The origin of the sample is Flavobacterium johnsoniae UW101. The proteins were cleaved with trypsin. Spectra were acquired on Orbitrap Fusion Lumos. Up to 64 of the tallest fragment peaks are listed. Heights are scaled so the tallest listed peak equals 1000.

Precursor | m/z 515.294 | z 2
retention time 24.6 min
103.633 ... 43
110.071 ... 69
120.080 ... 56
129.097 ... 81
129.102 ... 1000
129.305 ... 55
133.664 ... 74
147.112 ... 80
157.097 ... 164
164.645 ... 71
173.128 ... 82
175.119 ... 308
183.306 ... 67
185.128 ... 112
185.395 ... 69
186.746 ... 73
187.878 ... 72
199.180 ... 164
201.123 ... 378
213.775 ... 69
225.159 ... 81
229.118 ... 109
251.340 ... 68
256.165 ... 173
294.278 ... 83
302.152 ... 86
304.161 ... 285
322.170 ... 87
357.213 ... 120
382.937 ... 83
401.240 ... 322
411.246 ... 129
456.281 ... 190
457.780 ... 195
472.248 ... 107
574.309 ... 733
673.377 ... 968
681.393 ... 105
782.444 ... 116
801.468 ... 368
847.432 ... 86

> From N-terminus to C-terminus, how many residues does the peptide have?
The peptide has 8 residues.

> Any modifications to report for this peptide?
Negative.

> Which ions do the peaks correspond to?
y(1) +R 175.119 | y(3) +VH 411.246 | y(4) +Y 574.309 | y(5) +V 673.377 | y(6) +K 801.468 | y(6) 2+ 401.240 | y(7) 2+ +L 457.780 | b(2) +DL 229.118 | b(3) +K 357.213 | b(4) +V 456.281 | a(2) 201.123 | imm. H 110.071

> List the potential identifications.
DLKVYVHR
Est. probability: 99%
Competing matches: none found